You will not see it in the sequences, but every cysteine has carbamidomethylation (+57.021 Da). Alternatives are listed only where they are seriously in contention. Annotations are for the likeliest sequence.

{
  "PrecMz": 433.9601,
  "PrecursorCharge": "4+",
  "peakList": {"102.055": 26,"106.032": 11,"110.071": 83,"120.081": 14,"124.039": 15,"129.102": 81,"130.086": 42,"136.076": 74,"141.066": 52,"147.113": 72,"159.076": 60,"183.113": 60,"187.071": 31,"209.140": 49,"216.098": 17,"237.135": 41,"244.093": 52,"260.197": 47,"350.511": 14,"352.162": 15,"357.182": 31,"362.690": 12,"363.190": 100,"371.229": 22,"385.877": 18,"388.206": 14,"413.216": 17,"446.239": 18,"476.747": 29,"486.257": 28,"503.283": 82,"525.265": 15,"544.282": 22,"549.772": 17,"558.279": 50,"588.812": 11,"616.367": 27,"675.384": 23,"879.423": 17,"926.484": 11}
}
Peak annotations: nothing assigned
Possible identities: no peptide assigned

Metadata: Sample from Borreliella burgdorferi. Experimental condition: run type: fraction series; strain: B31-5A4; extract: total proteome, high pH reversed-phase fractionation; fraction: fraction 13.